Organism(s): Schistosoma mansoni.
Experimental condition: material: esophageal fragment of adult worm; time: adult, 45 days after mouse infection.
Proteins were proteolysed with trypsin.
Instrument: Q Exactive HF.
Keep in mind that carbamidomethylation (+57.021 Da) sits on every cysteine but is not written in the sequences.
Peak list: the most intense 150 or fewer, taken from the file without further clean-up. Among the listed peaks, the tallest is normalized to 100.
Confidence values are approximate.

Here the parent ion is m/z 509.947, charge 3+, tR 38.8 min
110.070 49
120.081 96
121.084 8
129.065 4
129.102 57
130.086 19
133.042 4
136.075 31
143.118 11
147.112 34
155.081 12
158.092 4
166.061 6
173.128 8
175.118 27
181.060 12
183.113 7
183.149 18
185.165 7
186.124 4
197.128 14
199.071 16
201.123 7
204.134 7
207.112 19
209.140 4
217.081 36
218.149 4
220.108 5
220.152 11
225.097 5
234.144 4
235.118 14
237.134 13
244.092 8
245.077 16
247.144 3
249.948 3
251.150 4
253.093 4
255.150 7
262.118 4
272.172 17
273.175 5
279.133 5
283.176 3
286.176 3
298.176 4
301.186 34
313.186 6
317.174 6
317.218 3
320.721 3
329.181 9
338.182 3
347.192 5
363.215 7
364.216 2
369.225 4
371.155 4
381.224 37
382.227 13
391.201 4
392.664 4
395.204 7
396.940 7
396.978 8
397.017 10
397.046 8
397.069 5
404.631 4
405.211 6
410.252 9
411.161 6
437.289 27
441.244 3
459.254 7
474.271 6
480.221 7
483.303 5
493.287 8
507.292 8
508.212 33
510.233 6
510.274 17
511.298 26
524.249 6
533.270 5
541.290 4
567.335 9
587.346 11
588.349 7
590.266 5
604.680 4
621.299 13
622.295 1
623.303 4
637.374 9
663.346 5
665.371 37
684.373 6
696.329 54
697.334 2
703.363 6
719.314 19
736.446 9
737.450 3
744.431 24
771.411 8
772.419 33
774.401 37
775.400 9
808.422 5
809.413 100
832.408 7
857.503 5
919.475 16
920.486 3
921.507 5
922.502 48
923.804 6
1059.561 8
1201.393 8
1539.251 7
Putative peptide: RGPVTPGVTGFGTPGK
Assignment confidence: secure, 99%
Elemental formula: C68H110N20O20 | Monoisotopic mass: 1526.8205 Da | Intensity explained: 25% | Backbone bonds with an ion: 8 of 15 | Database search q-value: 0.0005 | Source protein: Putative 40s ribosomal protein S10 (G4VIL3) | Residues: 123-138 | Species: Schistosoma mansoni | Residues whose order the peaks leave open: R1-V4, T5-G7, V8-T9, G12-T13
Fragment annotation:
120.08	F immonium
121.08	F immonium iso1
129.10	y1-H2O
130.09	y1-NH3
147.11	y1
186.12	y2-H2O
204.13	y2
247.14	b5-H2O²⁺
262.12	int GFG
283.18	y3-H2O
298.18	int PVT
301.19	y3
410.25	b4
441.24	y5-H2O
459.25	y5
493.29	b5-H2O
637.37	a7
663.35	y7
665.37	b7
922.50	b10
Likely co-fragmented peptide: VPSADHIIYQTER/3 at m/z 510.26, with y1 175.12, b2 197.13, y3 405.21, y4 533.27, y5 696.33, y6 809.41, y8 1059.56